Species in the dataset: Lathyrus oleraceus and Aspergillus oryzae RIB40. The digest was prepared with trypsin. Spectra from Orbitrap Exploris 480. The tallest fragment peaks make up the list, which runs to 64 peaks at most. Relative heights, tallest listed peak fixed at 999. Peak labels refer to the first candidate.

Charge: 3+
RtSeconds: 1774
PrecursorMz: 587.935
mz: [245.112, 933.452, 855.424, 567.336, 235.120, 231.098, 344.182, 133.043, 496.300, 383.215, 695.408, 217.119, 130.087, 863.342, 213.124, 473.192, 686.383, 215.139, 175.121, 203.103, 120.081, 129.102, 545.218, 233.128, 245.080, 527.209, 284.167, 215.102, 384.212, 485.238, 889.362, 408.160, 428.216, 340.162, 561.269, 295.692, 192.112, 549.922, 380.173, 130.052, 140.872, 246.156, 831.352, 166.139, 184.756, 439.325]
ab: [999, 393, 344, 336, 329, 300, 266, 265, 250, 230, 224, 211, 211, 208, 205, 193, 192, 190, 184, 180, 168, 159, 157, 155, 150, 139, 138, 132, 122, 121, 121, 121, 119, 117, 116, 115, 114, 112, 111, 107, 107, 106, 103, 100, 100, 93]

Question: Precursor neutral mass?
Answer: Result 1760.783 Da; calc: (m/z − 1.00728) × 3.

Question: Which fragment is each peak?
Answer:
y1: 175.121
y2: 246.156
y3: 383.215
y3^2: 192.112
y4: 496.300
y5: 567.336
y5^2: 284.167
y7: 855.424
y7^2: 428.216
b2: 235.120
b4: 545.218
b3-18: 380.173
b4-18: 527.209
b7-18: 889.362
int(PYM(ox)): 408.160
imm F: 120.081
imm C(cam): 133.043

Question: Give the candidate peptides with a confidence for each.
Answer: HPYM(ox)FSQC(cam)QAIHAR
Match probability: 99%

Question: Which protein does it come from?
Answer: Leucine aminopeptidase 2 (AO090011000940, Q2TZ99, Aspergillus oryzae), residues 133 to 146.

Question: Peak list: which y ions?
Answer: y1, y2, y3, y4, y5 and y7.

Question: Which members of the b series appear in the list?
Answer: b2 and b4.